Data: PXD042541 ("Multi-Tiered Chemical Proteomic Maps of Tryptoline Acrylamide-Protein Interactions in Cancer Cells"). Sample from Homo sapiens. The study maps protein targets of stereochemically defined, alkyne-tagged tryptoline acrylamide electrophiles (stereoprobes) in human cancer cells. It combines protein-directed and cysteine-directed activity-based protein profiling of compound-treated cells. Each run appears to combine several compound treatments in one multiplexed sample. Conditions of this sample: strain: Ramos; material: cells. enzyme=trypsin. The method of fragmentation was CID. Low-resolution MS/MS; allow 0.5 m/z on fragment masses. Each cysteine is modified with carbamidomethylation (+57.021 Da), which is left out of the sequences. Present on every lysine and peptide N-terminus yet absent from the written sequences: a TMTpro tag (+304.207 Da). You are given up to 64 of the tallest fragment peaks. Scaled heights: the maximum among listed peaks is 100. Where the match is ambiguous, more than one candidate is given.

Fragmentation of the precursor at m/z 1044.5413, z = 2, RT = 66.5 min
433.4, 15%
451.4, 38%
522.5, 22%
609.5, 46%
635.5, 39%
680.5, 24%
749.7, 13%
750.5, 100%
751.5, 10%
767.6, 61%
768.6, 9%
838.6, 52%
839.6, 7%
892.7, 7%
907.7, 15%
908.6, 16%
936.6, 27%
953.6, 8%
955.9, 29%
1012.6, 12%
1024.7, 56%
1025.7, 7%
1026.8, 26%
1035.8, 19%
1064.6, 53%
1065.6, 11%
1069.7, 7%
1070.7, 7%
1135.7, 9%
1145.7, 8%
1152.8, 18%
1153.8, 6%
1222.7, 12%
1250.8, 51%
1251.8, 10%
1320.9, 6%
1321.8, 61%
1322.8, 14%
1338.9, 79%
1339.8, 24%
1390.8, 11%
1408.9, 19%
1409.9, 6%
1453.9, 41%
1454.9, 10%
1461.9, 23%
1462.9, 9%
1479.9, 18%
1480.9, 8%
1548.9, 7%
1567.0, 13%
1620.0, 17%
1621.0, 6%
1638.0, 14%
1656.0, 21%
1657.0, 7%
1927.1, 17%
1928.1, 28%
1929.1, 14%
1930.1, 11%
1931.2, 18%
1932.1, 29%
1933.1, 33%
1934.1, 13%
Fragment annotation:
mz,ion
451.4,y1
522.5,y2
609.5,y3
680.5,y4
767.6,y5
838.6,y6
1024.7,y7
1152.8,y8
1338.9,y9
1453.9,y10
1656.0,y12
433.4,b1
635.5,b3
750.5,b4
936.6,b5
1064.6,b6
1250.8,b7
1321.8,b8
1408.9,b9
1479.9,b10
1567.0,b11
1135.7,y8-NH3
1320.9,y9-H2O
1390.8,b9-H2O
1461.9,b10-H2O
1548.9,b11-H2O
1620.0,b12-H2O
908.6,a5
1222.7,a7
1638.0,b12 or y12-H2O
1035.8,p-H2O++
751.5,b4 iso1
768.6,y5 iso1
839.6,y6 iso1
1025.7,y7 iso1
1065.6,b6 iso1
1153.8,y8 iso1
1251.8,b7 iso1
1322.8,b8 iso1
1339.8,y9 iso1
1409.9,b9 iso1
1454.9,y10 iso1
1462.9,b10-H2O iso1
1480.9,b10 iso1
1657.0,y12 iso1
Plausible peptides:
1. QSDDWQWASASAK | 99%
Modified residues: only the fixed ones
Cleavages seen: 11 of 12
Protein match: HAUS augmin-like complex subunit 7 (HAUS7, Q99871)
Protein's organism: Homo sapiens
Precursor neutral mass: 2087.068 Da
Order not fixed by the main ion series: S2-D3